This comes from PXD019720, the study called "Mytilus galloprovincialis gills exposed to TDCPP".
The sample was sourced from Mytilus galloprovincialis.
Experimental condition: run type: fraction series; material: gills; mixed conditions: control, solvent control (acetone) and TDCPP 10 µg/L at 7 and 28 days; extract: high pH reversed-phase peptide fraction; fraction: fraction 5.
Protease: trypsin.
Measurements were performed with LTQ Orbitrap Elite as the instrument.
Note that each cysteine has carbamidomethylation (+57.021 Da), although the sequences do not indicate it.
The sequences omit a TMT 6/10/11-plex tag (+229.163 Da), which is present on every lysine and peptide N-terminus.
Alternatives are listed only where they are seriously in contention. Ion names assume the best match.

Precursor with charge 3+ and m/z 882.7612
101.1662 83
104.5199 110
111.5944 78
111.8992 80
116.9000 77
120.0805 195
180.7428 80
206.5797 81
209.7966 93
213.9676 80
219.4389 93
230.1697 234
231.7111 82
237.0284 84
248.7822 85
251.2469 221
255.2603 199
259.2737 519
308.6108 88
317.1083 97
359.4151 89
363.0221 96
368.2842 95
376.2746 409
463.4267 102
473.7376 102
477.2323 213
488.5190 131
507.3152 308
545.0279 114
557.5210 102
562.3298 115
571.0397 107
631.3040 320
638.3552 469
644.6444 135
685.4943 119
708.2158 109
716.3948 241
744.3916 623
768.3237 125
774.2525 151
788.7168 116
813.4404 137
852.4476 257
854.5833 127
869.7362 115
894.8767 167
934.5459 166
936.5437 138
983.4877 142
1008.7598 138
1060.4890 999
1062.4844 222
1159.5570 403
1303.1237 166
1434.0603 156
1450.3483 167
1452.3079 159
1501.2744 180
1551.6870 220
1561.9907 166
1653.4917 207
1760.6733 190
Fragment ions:
- 376.2746: y1 +K
- 507.3152: y2 +M
- 638.3552: y3 +M
- 852.4476: y5 +DV
- 983.4877: y6 +M
- 477.2323: b2 +SC
- 631.3040: b4 +PG
- 744.3916: b5 +I
- 1060.4890: b8 +SND
- 1159.5570: b9 +V
- 716.3948: a5
- 317.1083: internal SND
- 120.0805: imm. F
- 230.1697: intact tag
Plausible peptides:
  SCPGISNDVFEDLMDVMMK (confident, 99%)
Molecular formula: C107[13C]8H186N24[15N]2O36S4
Monoisotopic mass: 2645.2615 Da
Share of listed intensity explained: 42%
From protein: Putative C1q domain containing protein MgC1q11 (MgC1q11, F0V448)
Position in protein: 20-38
Residues whose order the peaks leave open: S1-C2, P3-G4, S6-D8, F10-L13, D15-V16